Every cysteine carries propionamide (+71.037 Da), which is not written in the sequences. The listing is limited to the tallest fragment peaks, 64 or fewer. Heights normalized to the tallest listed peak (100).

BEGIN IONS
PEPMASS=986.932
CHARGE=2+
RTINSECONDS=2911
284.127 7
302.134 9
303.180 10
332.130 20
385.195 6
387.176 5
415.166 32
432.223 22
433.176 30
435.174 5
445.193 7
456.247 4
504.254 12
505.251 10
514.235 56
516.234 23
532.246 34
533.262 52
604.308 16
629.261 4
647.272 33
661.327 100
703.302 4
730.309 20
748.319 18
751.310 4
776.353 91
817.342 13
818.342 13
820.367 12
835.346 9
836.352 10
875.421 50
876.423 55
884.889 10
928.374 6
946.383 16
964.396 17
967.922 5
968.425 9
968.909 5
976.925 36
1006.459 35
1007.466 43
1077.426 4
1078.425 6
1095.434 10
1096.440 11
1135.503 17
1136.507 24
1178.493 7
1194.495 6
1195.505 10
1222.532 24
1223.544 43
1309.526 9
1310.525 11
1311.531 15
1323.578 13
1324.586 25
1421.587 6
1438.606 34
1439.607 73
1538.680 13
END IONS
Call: MALSTASDDRCWNGM[+15.9949]AR at M+1, probability 0.30 / MAMTAGTTTTFPM[+15.9949]SN[+0.9840]HTR, probability 0.10
More than one sequence is compatible with the scan.
Assignments for the first candidate:
m/z 1195.505: y9
m/z 1310.525: y10
m/z 504.254: b5
m/z 1222.532: b11
m/z 1178.493: y9-NH3
m/z 385.195: b4-H2O
m/z 516.234: b10-NH3²⁺
m/z 1223.544: b11 isotope
m/z 1311.531: y10 isotope

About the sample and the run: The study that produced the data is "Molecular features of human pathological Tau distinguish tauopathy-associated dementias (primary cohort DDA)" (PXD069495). Taxon: Homo sapiens. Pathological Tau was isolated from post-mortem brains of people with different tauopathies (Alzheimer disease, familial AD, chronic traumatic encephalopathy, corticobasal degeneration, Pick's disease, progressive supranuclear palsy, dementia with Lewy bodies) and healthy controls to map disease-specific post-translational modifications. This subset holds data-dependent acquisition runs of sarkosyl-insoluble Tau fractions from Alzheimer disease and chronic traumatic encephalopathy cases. Proteolytic enzyme: trypsin. Mass spectrometer used: timsTOF Pro.